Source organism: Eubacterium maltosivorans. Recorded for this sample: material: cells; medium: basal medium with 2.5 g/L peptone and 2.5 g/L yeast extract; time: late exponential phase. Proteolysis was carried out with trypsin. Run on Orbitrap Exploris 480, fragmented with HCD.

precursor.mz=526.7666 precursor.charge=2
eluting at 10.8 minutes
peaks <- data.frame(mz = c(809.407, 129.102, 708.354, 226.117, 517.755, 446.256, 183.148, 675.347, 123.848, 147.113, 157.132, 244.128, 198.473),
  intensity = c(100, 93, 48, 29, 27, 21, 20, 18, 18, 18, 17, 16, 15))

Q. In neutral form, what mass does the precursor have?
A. Take the m/z, subtract 1.00728, multiply what remains by 2, and you get 1051.519 Da.

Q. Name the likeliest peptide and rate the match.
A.
1. DKTFDGELK | 0.99

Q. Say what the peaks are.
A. 129.102: y(1)-H2O+, 147.113: y(1)+, 226.117: b(2)-H2O+, 244.128: b(2)+, 446.256: y(4)+, 517.755: prec-H2O++, 708.354: y(6)+, 809.407: y(7)+

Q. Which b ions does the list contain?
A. b2.

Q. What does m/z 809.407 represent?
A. The peak at m/z 809.407 belongs to y(7)+, i.e. the last 7 residues (TFDGELK), charge 1+.

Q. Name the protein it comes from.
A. Zinc ribbon domain-containing protein (CPZ25_014185, A0A4P9CA00), residues 29 to 37.

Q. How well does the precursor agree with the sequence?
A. From the calculated m/z, 526.7666, an error of +0.1 ppm follows.